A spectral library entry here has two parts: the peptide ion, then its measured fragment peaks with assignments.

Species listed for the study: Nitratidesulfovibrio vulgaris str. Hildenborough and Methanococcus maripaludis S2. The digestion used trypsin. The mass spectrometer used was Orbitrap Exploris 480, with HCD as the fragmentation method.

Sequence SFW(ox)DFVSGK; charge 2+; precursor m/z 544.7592
[
'104.053' '714'
'110.072' '318'
'120.081' '2573' [imm(F)]
'129.102' '1761' [y1-H2O]
'130.065' '361'
'130.086' '481' [y1-NH3]
'136.076' '381'
'143.118' '1354'
'147.112' '415' [y1]
'162.092' '463'
'171.113' '610'
'175.087' '5469'
'175.119' '443'
'201.123' '320'
'203.140' '840'
'204.135' '845' [y2]
'207.113' '10000' [a2]
'217.138' '386'
'235.107' '1027' [b2]
'242.151' '294'
'244.166' '342'
'258.146' '453'
'263.103' '412' [internal DF]
'268.154' '365'
'275.173' '302'
'290.113' '460' [internal W(ox)D-CO]
'291.167' '3096' [y3]
'291.205' '331'
'295.145' '396'
'296.149' '599'
'318.109' '1693' [internal W(ox)D]
'322.157' '294'
'372.227' '284' [y4-H2O]
'390.236' '1115' [y4]
'418.702' '2502' [y7-H2O++]
'427.707' '1243' [y7++]
'437.180' '516' [b3]
'465.177' '1578' [internal FW(ox)D]
'473.309' '314'
'474.276' '348'
'535.218' '303'
'537.304' '1885' [y5]
'552.210' '465' [b4]
'564.251' '515'
'603.318' '387'
'615.382' '901'
'640.411' '289'
'651.281' '284'
'652.332' '4917' [y6]
'654.422' '459'
'698.388' '317'
'716.404' '525'
'733.296' '617'
'737.458' '622'
'755.474' '974'
'773.423' '340'
'829.491' '392'
'832.369' '294'
'836.402' '359' [y7-H2O]
'854.407' '6860' [y7]
'868.500' '1000'
'886.513' '2153'
'887.505' '792'
'903.405' '503'
]
Probability: 0.90

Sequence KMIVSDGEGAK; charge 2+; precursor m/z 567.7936
[
'101.108' '399' [a1]
'104.053' '392' [imm(M)]
'110.071' '789'
'120.081' '245'
'129.102' '6733' [y1-H2O]
'130.087' '537' [y1-NH3]
'147.113' '1162' [y1]
'155.117' '734'
'175.120' '352'
'197.165' '284'
'203.122' '2009'
'204.134' '405'
'215.121' '334'
'217.138' '329'
'218.149' '276' [y2]
'231.117' '615'
'234.146' '739'
'235.146' '265'
'251.151' '258'
'252.110' '249'
'260.143' '562' [b2]
'260.198' '285'
'262.153' '425'
'275.172' '423' [y3]
'308.090' '326'
'341.194' '721'
'355.219' '280' [b3-H2O]
'364.234' '456'
'365.194' '287'
'367.196' '326'
'373.226' '411' [b3]
'416.724' '333'
'461.236' '879' [y5]
'472.297' '315' [b4]
'482.242' '1996'
'503.256' '337'
'504.247' '327'
'522.772' '282'
'531.777' '10000'
'537.776' '513'
'558.289' '290'
'558.792' '583' [precursor-H2O++]
'559.287' '1063' [precursor-NH3++]
'559.780' '542'
'632.338' '347'
'663.299' '1809' [y7]
'703.385' '847'
'762.366' '2402' [y8]
'801.417' '518'
'814.423' '437'
'820.394' '258'
'821.388' '286'
'829.406' '674'
'832.437' '3247'
'875.449' '3684' [y9]
'891.435' '322'
'892.414' '1166'
'916.442' '473'
'917.461' '305'
'963.482' '1425'
'988.484' '436' [b10]
'1005.504' '524'
'1006.497' '2791' [y10]
'1007.487' '895'
]
Probability: 0.99